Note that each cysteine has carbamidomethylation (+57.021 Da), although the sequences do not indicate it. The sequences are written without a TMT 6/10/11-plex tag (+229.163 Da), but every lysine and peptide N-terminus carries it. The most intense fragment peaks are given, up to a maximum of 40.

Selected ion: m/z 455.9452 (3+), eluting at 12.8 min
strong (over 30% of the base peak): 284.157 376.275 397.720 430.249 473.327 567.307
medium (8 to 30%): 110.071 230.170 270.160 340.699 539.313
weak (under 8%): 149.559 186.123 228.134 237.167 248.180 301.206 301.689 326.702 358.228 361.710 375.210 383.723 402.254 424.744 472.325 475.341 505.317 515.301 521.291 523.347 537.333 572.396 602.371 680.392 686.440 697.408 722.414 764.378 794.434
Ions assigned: 473.327 = y2; 567.307 = b3; 397.720 = b5^2; 430.249 = b2; 284.157 = b3^2; 376.275 = y1; 110.071 = Imm-H; 230.170 = intact tag; 340.699 = b4^2; 539.313 = a3; 237.167 = y2^2; 686.440 = y4; 680.392 = b4; 572.396 = y3; 794.434 = b5; 228.134 = internal LN; 402.254 = a2; 301.206 = b1
Top candidate: AEHLNVPK (almost certain, 99%)
Modified residues: only the fixed ones
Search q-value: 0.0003
Observed mass: 1364.814 Da

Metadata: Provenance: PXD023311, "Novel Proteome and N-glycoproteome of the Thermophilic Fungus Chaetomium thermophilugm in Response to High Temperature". The origin of the sample is Thermochaetoides thermophila. The sample: strain: CGMCC 3.17990; material: mycelium; medium: CCM medium; time: 3 days growth; temperature: 30, 50 and 55 °C mixed in one TMT set; fraction: 6. enzyme=trypsin. Instrument = Q Exactive Plus; fragmentation = HCD.